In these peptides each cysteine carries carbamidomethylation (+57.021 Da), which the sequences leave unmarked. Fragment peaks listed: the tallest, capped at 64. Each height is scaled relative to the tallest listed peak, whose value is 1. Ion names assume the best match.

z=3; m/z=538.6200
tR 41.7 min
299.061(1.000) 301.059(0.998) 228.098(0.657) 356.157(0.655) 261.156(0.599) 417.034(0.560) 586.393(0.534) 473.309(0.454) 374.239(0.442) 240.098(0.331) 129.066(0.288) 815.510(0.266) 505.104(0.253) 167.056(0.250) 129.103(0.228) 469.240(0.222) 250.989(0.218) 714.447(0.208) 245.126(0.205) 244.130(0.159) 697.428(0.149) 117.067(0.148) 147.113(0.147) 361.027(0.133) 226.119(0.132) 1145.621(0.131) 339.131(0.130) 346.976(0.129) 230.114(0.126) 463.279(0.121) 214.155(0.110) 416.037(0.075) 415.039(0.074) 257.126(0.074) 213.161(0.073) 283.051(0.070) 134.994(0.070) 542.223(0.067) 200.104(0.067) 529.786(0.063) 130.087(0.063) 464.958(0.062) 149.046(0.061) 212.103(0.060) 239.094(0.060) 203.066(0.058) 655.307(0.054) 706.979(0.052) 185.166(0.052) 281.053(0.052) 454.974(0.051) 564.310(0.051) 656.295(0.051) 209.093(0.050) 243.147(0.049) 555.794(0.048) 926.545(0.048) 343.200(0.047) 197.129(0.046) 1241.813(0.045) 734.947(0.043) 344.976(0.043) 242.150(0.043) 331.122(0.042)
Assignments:
| m/z | ion |
|---|---|
| 228.098 | b2 |
| 356.157 | b3 |
| 261.156 | y2 |
| 586.393 | y5 |
| 473.309 | y4 |
| 374.239 | y3 |
| 129.103 | y1-18 |
| 469.240 | b4 |
| 714.447 | y6 |
| 244.130 | y2-17 |
| 697.428 | y6-17 |
| 147.113 | y1 |
| 1145.621 | y10 |
| 339.131 | b3-17 |
| 230.114 | int(QT) |
| 463.279 | y8-18^2+ |
| 214.155 | int(QI-28) |
| 257.126 | int(QQ) |
| 213.161 | int(LV) |
| 200.104 | a2 |
| 130.087 | y1-17 |
| 212.103 | int(QT-18) |
| 203.066 | int(SD) |
| 185.166 | int(LV-28) |
| 564.310 | y10-18^2+ |
| 243.147 | y2-18 |
| 343.200 | int(TQL) |
| 242.150 | int(QI) |
| 331.122 | int(SDQ) |
Best hit: [+42.0106]-GQQISDQTQLVINK
Confidence: secure
PTMs: acetylation on the N-terminus | Theoretical neutral mass: 1612.8420 Da | Matched intensity: 49% | Backbone bonds with an ion: 9 of 13 | Protein: RING finger protein 141 (RNF141, Q8WVD5) | Observed mass: 1612.838 Da

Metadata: Derived from Homo sapiens. Digestion: trypsin. Fragmented by HCD.